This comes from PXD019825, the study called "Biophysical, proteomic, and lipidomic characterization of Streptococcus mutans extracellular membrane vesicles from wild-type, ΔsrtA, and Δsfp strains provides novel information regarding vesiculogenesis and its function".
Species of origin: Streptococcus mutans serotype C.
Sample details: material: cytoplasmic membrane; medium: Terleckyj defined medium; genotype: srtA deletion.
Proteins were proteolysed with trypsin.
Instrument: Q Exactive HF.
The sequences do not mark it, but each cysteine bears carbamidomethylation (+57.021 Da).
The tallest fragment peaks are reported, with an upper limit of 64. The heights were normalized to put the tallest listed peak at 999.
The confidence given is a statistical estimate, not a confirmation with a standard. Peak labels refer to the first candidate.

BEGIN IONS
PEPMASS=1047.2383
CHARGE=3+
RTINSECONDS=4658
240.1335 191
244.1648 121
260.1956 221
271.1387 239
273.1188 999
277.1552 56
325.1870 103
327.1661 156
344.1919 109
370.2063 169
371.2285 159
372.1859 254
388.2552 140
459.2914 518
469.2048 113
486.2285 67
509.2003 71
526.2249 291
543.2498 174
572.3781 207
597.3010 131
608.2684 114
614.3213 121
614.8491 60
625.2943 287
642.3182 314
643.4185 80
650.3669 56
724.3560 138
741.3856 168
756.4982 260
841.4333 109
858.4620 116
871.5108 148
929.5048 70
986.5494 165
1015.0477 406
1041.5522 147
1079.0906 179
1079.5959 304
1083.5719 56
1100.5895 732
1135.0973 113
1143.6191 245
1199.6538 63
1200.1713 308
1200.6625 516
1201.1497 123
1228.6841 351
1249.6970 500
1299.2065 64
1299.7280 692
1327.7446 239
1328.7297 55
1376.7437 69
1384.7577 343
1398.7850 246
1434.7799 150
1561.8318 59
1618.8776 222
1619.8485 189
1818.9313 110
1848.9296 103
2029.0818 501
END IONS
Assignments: y2+ = 260.1956, int(VNG) = 271.1387, b3+ = 273.1188, a4+ = 344.1919, int(VNGV) = 370.2063, y3-NH3+ = 371.2285, b4+ = 372.1859, y3+ = 388.2552, y4+ = 459.2914, b5-NH3+ = 469.2048, b5+ = 486.2285, b6-NH3+ = 526.2249, b6+ = 543.2498, y5+ = 572.3781, a7+ = 614.3213, y11++ = 614.8491, b7-NH3+ = 625.2943, b7+ = 642.3182, y6+ = 643.4185, y12++ = 650.3669, b8-NH3+ = 724.3560, b8+ = 741.3856, y7+ = 756.4982, y8+ = 871.5108, y9+ = 986.5494, y19++ = 1015.0477, precursor-NH3+++ = 1041.5522, y20++ = 1079.0906, y20++ isotope = 1079.5959, y10-NH3+ = 1083.5719, y10+ = 1100.5895, b22++ = 1135.0973, y21++ = 1143.6191, y22++ = 1200.1713, y22++ isotope = 1200.6625, y11+ = 1228.6841, y23++ = 1249.6970, y24++ = 1299.2065, y12+ = 1299.7280, y25++ = 1327.7446, b27++ = 1376.7437, y26++ = 1384.7577, y13+ = 1398.7850, y14+ = 1561.8318, y15+ = 1618.8776, y17+ = 1818.9313, y19+ = 2029.0818
Peptide call: SGQVNGVVLEKPIAEGYVAKNDDLAIAQIK
Match confidence: 0.99
Mods: none
Calculated monoisotopic mass: 3138.6925 Da
Precursor mass error: +0.2 ppm
Matched intensity: 86%
Cleavages seen: 24 of 29
Protein's organism: Streptococcus mutans
Residues the ladder does not order: S1-Q3, P12-I13, A14-E15, I29-K30